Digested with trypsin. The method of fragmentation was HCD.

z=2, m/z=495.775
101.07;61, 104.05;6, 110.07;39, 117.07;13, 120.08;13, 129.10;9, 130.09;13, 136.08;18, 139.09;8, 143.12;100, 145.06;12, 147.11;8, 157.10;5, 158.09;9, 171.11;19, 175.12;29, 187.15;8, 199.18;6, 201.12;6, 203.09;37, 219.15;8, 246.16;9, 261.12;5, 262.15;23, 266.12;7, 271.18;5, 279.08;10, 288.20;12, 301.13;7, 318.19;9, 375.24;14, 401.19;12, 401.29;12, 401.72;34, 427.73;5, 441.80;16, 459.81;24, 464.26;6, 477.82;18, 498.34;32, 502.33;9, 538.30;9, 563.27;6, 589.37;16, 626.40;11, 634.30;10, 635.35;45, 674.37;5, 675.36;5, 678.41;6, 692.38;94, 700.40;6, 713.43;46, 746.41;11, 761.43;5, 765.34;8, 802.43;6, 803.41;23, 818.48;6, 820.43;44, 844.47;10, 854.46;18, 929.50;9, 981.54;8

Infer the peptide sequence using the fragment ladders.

The uncharged mass of the precursor at m/z 495.775 (2+) is 989.535 Da.

y series, reading in from the C-terminus, initial value water plus a proton (19.018):
y1 175.12: +156.10 = R
y2 262.15: +87.03 = S
y3 375.24: +113.09 = L/I
y4 538.30: +163.06 = Y
y5 635.35: +97.05 = P
y6 692.38: +57.03 = G
y7 820.43: +128.05 = Q
From the final y ion to the full peptide (MH+): 170.11 = a gap, perhaps A + V, or G + L/I

Result: <gap 170.11>QGPYLSR, incomplete where a mass is shown. L = Leu or Ile.

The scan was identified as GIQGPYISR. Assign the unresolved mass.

The gap of 170.11 is GI, calculated 170.106.
The peptide's calculated mass is 989.529 Da.

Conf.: 99%
Peaks accounted for:
143.12 a2
692.38 y6
101.07 imm(Q)
635.35 y5
820.43 y7
401.72 y7-H2O++
175.12 y1
803.41 y7-NH3
262.15 y2
171.11 b2
136.08 imm(Y)
375.24 y3
158.09 y1-NH3
538.30 y4
201.12 internal-IS
271.18 a3
261.12 internal-PY
674.37 y6-H2O
Further peaks fit a co-eluting peptide: SGGYHYTQSTLLR (3+), giving b2 145.06, y2 288.20, y3 401.29, y5 589.37, y7 818.48, y8 981.54